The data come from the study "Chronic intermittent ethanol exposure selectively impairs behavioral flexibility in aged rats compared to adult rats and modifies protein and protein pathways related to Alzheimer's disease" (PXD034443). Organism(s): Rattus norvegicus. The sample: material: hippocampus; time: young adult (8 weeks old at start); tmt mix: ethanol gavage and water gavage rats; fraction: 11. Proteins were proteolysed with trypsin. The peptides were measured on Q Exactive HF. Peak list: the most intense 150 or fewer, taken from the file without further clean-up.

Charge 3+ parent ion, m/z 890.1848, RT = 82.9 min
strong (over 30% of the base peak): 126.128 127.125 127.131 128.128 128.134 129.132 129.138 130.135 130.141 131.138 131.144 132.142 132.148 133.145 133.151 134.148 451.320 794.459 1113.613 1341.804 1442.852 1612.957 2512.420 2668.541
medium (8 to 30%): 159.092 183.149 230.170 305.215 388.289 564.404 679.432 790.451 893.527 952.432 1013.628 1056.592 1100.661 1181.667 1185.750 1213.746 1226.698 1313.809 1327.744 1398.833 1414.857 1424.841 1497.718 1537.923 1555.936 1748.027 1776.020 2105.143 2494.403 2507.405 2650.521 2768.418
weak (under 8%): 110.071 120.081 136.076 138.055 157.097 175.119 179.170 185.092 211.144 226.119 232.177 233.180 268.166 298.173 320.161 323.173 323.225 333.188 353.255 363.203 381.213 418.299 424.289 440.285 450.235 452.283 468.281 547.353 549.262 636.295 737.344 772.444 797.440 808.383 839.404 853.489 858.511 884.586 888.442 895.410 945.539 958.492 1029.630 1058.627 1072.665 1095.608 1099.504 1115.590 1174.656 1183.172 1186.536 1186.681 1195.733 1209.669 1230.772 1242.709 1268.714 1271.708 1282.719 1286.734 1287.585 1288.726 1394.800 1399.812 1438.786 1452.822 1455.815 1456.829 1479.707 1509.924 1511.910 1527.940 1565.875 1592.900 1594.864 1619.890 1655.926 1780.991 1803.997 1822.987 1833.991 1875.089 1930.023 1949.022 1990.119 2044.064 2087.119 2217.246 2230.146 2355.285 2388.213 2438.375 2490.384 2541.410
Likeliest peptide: [TMTpro]-FK[TMTpro]ESIQTLGYVDDLK[TMTpro] (almost certain)
Chemical formula: C104[13C]21H201N21[15N]6O35 | Matched intensity: 75% | From protein: Sushi domain containing 2 (Susd2, A0A0G2K0Q8) | Observed mass: 2667.533 Da | Order not shown by the fragments: none
Fragment annotation: immonium F 120.081, reporter 126.128, reporter 127.125, reporter 127.131, reporter 128.128, reporter 128.134, reporter 129.132, reporter 129.138, reporter 130.135, reporter 130.141, reporter 131.138, reporter 131.144, reporter 132.142, reporter 132.148, reporter 133.145, reporter 133.151, reporter 134.148, immonium Y 136.076, whole tag 305.215, int(GYV) 320.161, a1 424.289, y1 451.320, b1 452.283, y2 564.404, y3 679.432, y4 794.459, b2 884.586, y5 893.527, b3 1013.628, y6 1056.592, a4 1072.665, y7-H2O 1095.608, b4 1100.661, y7 1113.613, a5 1185.750, b5-H2O 1195.733, y8-NH3 1209.669, b5 1213.746, y8 1226.698, a6 1313.809, y9 1327.744, b6 1341.804, a7 1414.857, b7-H2O 1424.841, y10-NH3 1438.786, b7 1442.852, y10 1455.815, a8 1527.940, b8-H2O 1537.923, b8 1555.936, b9 1612.957, y12 1655.926, a10 1748.027, b10 1776.020, b11 1875.089, b12 1990.119, b13-H2O 2087.119, b13 2105.143, y14 2217.246, precursor 2668.541